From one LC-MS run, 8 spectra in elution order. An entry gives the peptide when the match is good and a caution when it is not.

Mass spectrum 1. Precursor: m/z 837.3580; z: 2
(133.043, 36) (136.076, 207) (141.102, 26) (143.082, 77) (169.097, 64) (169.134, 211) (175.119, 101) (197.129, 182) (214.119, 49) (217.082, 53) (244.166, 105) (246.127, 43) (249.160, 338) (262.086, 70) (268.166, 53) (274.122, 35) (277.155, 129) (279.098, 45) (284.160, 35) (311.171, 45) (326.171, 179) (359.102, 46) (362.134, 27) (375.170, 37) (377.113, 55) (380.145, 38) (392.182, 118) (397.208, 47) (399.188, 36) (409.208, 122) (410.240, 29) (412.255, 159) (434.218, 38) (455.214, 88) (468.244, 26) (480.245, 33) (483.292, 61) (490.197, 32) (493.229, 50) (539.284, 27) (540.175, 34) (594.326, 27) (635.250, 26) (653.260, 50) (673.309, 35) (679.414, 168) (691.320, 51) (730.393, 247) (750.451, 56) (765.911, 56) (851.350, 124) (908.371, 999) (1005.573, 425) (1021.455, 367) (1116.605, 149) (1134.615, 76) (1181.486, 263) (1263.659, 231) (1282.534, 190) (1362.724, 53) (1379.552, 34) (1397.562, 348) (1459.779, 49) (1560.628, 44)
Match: IYDTC[+57.0215]IGC[+57.0215]T[+27.9949]QC[+57.0215]VR
Confidence: 90%
Formula: C67H108N20O24S3
Mass error: +0.4 ppm
Observed mass: 1672.701 Da
Assigned peaks: 133.043 [immonium C(cam)], 136.076 [immonium Y], 175.119 [y1], 217.082 [DT internal], 246.127 [C[+57.0215]I-28 internal], 249.160 [a2], 262.086 [TC[+57.0215] internal], 274.122 [C[+57.0215]I internal], 277.155 [b2], 279.098 [YD internal], 359.102 [DTC[+57.0215]-18 internal], 362.134 [YDT-18 internal], 375.170 [TC[+57.0215]I internal], 377.113 [DTC[+57.0215] internal], 380.145 [YDT internal], 392.182 [b3], 434.218 [y3], 490.197 [DTC[+57.0215]I internal], 493.229 [b4], 540.175 [YDTC[+57.0215] internal], 635.250 [b5-18], 653.260 [b5], 673.309 [y5-18], 691.320 [y5], 851.350 [y6], 908.371 [y7], 1021.455 [y8], 1181.486 [y9], 1282.534 [y10], 1379.552 [y11-18], 1397.562 [y11], 1560.628 [y12]

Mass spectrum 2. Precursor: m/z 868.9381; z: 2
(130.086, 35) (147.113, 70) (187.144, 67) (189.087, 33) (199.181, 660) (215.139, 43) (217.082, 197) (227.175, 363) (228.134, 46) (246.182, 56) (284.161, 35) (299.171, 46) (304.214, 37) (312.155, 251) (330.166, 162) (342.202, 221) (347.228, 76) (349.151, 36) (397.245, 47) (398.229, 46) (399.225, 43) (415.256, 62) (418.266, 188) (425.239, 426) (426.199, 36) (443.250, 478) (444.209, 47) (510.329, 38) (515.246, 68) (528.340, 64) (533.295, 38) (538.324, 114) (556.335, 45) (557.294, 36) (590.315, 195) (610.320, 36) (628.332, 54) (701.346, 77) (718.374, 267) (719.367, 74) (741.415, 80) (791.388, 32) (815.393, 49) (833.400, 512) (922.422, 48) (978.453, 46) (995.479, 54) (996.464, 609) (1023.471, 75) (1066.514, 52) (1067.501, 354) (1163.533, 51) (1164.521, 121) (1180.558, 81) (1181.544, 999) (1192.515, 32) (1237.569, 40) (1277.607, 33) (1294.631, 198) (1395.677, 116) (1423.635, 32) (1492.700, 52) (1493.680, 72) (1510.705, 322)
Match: IIDTINAYN[+0.9840]QGDATVK
Confidence: 98%
Formula: C75H121N19O28
Mass error: -0.7 ppm
Observed mass: 1735.862 Da
Assigned peaks: 130.086 [y1-17], 147.113 [y1], 187.144 [TI-28 internal], 189.087 [DT-28 internal], 199.181 [a2], 215.139 [TI internal], 217.082 [DT internal], 227.175 [b2], 228.134 [IN internal], 246.182 [y2], 299.171 [INA internal], 312.155 [IDT-18 internal], 330.166 [IDT internal], 342.202 [b3], 347.228 [y3], 349.151 [NAY internal], 415.256 [a4], 418.266 [y4], 425.239 [b4-18], 443.250 [b4], 444.209 [DTIN internal], 528.340 [a5], 533.295 [y5], 538.324 [b5-18], 556.335 [b5], 590.315 [y6], 701.346 [y7-17], 718.374 [y7], 741.415 [b7], 815.393 [y8-18], 833.400 [y8], 978.453 [y9-18], 996.464 [y9], 1067.501 [y10], 1163.533 [y11-18], 1164.521 [y11-17], 1181.544 [y11], 1277.607 [y12-17], 1294.631 [y12], 1395.677 [y13], 1492.700 [y14-18], 1493.680 [y14-17], 1510.705 [y14]

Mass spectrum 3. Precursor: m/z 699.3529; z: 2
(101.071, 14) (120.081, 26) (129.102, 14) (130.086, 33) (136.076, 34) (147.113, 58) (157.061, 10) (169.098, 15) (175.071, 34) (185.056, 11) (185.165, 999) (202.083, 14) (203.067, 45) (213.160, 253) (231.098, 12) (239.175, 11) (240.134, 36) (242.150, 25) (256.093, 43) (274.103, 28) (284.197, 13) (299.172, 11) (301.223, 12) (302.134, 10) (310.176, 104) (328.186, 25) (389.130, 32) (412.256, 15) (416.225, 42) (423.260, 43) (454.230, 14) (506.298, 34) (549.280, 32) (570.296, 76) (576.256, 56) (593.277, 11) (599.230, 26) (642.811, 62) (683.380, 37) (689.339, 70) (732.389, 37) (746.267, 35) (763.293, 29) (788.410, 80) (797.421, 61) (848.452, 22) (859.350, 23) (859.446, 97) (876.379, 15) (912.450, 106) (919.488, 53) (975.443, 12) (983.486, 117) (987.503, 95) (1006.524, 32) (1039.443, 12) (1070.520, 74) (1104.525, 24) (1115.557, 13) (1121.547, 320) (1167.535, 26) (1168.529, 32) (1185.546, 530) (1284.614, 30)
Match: LVN[+0.9840]SADNLM[+15.9949]IYK
Confidence: 99%
Formula: C61H100N14O21S
Mass error: +0.3 ppm
Observed mass: 1396.691 Da
Assigned peaks: 129.102 [y1-18], 130.086 [y1-17], 136.076 [immonium Y], 147.113 [y1], 175.071 [N[+0.9840]S-28 internal], 185.056 [N[+0.9840]S-18 internal], 185.165 [a2], 203.067 [N[+0.9840]S internal], 213.160 [b2], 256.093 [N[+0.9840]SA-18 internal], 274.103 [N[+0.9840]SA internal], 302.134 [VN[+0.9840]S internal], 310.176 [y2], 328.186 [b3], 389.130 [N[+0.9840]SAD internal], 423.260 [y3], 506.298 [y4-64], 570.296 [y4], 593.277 [y10^2], 642.811 [y11^2], 683.380 [y5], 797.421 [y6], 848.452 [y7-64], 912.450 [y7], 919.488 [y8-64], 975.443 [b9], 983.486 [y8], 1006.524 [y9-64], 1070.520 [y9], 1121.547 [y10-64], 1167.535 [y10-18], 1168.529 [y10-17], 1185.546 [y10], 1284.614 [y11]

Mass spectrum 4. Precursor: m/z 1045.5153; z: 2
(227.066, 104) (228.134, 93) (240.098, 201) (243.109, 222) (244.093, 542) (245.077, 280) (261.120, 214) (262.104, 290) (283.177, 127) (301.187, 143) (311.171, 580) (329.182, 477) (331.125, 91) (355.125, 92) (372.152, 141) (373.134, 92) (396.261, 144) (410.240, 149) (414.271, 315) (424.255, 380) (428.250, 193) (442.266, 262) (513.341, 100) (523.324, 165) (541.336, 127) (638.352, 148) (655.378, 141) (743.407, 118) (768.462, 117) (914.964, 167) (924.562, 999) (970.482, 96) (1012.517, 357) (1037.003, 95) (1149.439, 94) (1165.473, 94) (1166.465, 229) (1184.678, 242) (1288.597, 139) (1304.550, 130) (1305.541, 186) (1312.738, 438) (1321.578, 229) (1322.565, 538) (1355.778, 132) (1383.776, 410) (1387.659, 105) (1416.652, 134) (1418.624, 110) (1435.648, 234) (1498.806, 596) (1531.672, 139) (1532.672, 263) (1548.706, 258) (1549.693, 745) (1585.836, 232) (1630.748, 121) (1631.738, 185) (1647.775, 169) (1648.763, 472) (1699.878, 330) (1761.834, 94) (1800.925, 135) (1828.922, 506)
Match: LGGTIVNIRPYQADSNEQN[+0.9840]
Confidence: 95%
Formula: C88H140N26O33
Mass error: +4.0 ppm
Observed mass: 2089.016 Da
Assigned peaks: 228.134 [b3], 244.093 [y2-18], 245.077 [y2-17], 262.104 [y2], 301.187 [a4], 311.171 [b4-18], 329.182 [b4], 331.125 [SNE internal], 372.152 [NEQ internal], 373.134 [y3-18], 414.271 [a5], 424.255 [b5-18], 428.250 [TIVN internal], 442.266 [b5], 513.341 [a6], 523.324 [b6-18], 541.336 [b6], 638.352 [b7-17], 655.378 [b7], 768.462 [b8], 914.964 [b17^2], 924.562 [b9], 970.482 [b18-17^2], 1037.003 [precursor-17^2], 1149.439 [y10-17], 1166.465 [y10], 1184.678 [b11], 1304.550 [y11-18], 1305.541 [y11-17], 1312.738 [b12], 1322.565 [y11], 1355.778 [a13], 1383.776 [b13], 1418.624 [y12-17], 1435.648 [y12], 1498.806 [b14], 1531.672 [y13-18], 1532.672 [y13-17], 1549.693 [y13], 1585.836 [b15], 1630.748 [y14-18], 1631.738 [y14-17], 1648.763 [y14], 1699.878 [b16], 1761.834 [y15], 1800.925 [a17], 1828.922 [b17]

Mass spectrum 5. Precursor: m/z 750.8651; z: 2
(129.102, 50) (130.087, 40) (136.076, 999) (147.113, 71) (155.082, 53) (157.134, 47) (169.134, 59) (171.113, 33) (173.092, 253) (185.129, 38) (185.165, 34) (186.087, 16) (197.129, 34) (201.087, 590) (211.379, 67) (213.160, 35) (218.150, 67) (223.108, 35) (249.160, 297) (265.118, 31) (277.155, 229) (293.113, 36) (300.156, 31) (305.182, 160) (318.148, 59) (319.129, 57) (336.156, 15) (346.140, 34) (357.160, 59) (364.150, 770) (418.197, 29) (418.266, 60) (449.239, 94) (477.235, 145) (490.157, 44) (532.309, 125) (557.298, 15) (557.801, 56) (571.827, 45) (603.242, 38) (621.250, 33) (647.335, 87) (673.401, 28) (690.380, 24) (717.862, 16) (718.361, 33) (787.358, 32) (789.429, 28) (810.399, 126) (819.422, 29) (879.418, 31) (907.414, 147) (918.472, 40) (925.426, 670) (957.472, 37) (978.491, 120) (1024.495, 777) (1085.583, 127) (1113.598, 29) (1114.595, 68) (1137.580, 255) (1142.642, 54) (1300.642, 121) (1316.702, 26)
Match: AEYLVS[+27.9949]YDNLSAK
Confidence: 90%
Formula: C67H101N15O24
Mass error: +0.8 ppm
Observed mass: 1499.716 Da
Assigned peaks: 129.102 [y1-18], 130.087 [y1-17], 136.076 [immonium Y], 147.113 [y1], 173.092 [a2], 185.165 [LV-28 internal], 201.087 [b2], 213.160 [LV internal], 218.150 [y2], 249.160 [YL-28 internal], 265.118 [EY-28 internal], 277.155 [YL internal], 293.113 [EY internal], 305.182 [y3], 336.156 [a3], 346.140 [b3-18], 364.150 [b3], 418.266 [y4], 449.239 [a4], 477.235 [b4], 532.309 [y5], 647.335 [y6], 810.399 [y7], 907.414 [y8-18], 925.426 [y8], 1024.495 [y9], 1137.580 [y10], 1300.642 [y11]

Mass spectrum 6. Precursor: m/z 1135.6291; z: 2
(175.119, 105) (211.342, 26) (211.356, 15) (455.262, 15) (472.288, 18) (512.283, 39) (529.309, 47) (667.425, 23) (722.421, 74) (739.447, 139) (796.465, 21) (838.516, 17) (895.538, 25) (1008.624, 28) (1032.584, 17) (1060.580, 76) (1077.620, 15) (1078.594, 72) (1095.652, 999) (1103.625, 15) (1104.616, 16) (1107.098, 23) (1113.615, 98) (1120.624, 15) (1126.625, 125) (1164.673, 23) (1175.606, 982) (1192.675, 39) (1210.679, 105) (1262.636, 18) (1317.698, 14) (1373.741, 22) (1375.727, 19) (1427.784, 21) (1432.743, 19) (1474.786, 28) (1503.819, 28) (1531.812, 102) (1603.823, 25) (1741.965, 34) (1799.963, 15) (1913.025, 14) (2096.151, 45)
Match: VLQGLRETYN[+0.9840]SLGVPIGPTVR
Confidence: 99%
Formula: C101H168N28O31
Mass error: +0.3 ppm
Observed mass: 2269.244 Da
Assigned peaks: 175.119 [y1], 455.262 [y4-17], 472.288 [y4], 512.283 [y5-17], 529.309 [y5], 667.425 [b6], 722.421 [y7-17], 739.447 [y7], 796.465 [b7], 838.516 [y8], 895.538 [y9], 1008.624 [y10], 1032.584 [a9], 1060.580 [b9], 1095.652 [y11], 1126.625 [precursor-18^2], 1175.606 [b10], 1192.675 [y12-18], 1210.679 [y12], 1262.636 [b11], 1373.741 [y13], 1375.727 [b12], 1432.743 [b13], 1474.786 [y14], 1503.819 [a14], 1531.812 [b14], 1603.823 [y15], 1913.025 [y18-17], 2096.151 [b20]

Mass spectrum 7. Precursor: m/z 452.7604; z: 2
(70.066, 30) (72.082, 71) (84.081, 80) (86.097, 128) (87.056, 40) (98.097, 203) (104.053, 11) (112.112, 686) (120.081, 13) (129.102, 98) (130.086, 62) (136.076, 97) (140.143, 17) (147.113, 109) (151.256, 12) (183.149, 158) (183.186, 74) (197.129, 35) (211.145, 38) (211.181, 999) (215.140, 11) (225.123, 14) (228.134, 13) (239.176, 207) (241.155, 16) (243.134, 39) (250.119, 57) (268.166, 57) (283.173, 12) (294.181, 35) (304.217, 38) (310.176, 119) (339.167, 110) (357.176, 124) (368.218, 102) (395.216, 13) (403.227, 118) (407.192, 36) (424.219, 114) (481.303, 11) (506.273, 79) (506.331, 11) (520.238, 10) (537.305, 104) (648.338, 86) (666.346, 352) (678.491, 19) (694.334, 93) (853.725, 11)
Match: [+26.0157]-VIELNYK
Confidence: 75%
Observed mass: 903.506 Da
Assigned peaks: 72.082 [immonium V], 84.081 [immonium K-17], 86.097 [immonium L/I], 87.056 [immonium N], 98.097 [a1], 129.102 [y1-18], 130.086 [y1-17], 136.076 [immonium Y], 147.113 [y1], 211.181 [a2], 215.140 [IE-28 internal], 225.123 [IE-18 internal], 228.134 [LN internal], 239.176 [b2], 243.134 [IE internal], 310.176 [y2], 339.167 [ELN-18 internal], 357.176 [ELN internal], 368.218 [b3], 407.192 [y3-17], 424.219 [y3], 481.303 [b4], 520.238 [ELNY internal], 537.305 [y4], 648.338 [y5-18], 666.346 [y5]

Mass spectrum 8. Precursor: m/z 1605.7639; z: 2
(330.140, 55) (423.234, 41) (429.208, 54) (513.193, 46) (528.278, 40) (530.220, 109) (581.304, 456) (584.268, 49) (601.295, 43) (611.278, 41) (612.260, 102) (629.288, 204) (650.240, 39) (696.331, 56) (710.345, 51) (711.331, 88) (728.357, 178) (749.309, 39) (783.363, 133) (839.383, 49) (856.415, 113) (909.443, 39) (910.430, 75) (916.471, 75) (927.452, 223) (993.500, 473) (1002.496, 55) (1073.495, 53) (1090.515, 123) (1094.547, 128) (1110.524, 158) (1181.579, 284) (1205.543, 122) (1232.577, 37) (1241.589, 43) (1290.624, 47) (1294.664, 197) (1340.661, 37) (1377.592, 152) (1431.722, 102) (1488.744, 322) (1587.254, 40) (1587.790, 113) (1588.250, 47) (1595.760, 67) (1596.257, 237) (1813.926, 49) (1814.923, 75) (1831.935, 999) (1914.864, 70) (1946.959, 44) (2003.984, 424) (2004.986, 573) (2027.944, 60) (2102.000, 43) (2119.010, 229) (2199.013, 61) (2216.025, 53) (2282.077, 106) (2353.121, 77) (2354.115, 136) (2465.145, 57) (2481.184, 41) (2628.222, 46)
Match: AESNQVVQAYN[+0.9840]GDPFVGHLSTPISDSAFTR isolated at M+2
Confidence: 90%
Formula: C140H210N38O49
Observed mass: 3209.513 Da (M+2 peak)
Assigned peaks: 330.140 [SNQ internal], 423.234 [y3], 429.208 [SNQV internal], 513.193 [b5-17], 530.220 [b5], 581.304 [y5], 601.295 [a6], 611.278 [b6-18], 612.260 [b6-17], 629.288 [b6], 696.331 [y6], 710.345 [b7-18], 711.331 [b7-17], 728.357 [b7], 783.363 [y7], 839.383 [b8-17], 856.415 [b8], 909.443 [b9-18], 910.430 [b9-17], 916.471 [y17^2], 927.452 [b9], 993.500 [y9], 1002.496 [y19^2], 1073.495 [b10-17], 1090.515 [b10], 1094.547 [y10], 1181.579 [y11], 1205.543 [b11], 1232.577 [y23-17^2], 1290.624 [y24^2], 1294.664 [y12], 1377.592 [b13], 1431.722 [y13], 1488.744 [y14], 1595.760 [precursor-18^2], 1596.257 [precursor-17^2], 1813.926 [y17-18], 1814.923 [y17-17], 1831.935 [y17], 1914.864 [b18], 1946.959 [y18], 2003.984 [y19], 2004.986 [y19 isotope], 2027.944 [b19], 2102.000 [y20-17], 2119.010 [y20], 2199.013 [b21-17], 2216.025 [b21], 2282.077 [y21], 2353.121 [y22], 2354.115 [y22 isotope], 2481.184 [y23], 2628.222 [b25]

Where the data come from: Source species: Synechocystis sp. PCC 6803 substr. GT-I. The digest was prepared with trypsin. Instrument = Q Exactive HF; fragmentation = HCD.